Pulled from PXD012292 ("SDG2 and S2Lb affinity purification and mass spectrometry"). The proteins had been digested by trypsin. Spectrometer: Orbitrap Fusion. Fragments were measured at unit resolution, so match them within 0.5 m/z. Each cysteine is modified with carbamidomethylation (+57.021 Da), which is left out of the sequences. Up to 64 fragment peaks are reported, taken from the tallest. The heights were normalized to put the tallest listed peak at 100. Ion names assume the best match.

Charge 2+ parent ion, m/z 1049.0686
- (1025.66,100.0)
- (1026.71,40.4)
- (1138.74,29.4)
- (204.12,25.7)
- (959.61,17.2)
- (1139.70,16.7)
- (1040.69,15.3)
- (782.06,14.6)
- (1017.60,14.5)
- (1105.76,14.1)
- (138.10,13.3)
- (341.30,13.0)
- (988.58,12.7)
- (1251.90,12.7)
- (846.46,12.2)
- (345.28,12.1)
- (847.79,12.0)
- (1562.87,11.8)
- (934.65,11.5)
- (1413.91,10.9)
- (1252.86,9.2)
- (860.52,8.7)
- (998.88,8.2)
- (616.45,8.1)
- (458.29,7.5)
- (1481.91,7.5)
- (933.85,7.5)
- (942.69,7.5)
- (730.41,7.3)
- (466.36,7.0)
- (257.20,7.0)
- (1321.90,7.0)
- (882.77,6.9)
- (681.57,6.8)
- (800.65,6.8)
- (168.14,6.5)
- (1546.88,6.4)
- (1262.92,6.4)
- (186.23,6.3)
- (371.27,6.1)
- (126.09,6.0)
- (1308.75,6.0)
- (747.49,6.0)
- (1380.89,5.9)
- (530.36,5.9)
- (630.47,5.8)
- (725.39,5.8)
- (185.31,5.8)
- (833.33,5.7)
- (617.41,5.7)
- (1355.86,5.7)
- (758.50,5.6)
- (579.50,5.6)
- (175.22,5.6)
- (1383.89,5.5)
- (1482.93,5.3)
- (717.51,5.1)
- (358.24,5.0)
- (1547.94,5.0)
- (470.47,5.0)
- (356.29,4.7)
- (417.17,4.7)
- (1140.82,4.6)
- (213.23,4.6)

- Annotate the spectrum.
  1025.66 is y10 | 1026.71 is y10 isotope | 1138.74 is y11 | 959.61 is b8 | 1139.70 is y11 isotope | 341.30 is b3 | 1251.90 is y12 | 846.46 is b7 | 345.28 is y3 | 1252.86 is y12 isotope | 616.45 is b5 | 458.29 is y4 | 1481.91 is y14 | 942.69 is b8-17 | 1321.90 is b12-18 | 1380.89 is y13 | 630.47 is y6 | 185.31 is a2 | 758.50 is y7 | 1482.93 is y14 isotope | 717.51 is b6 | 213.23 is b2

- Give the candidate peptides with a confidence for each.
  IVQQM[+15.9949]TEIIPGLQGDLPTK
Estimated probability: 0.99
Could also be: none in contention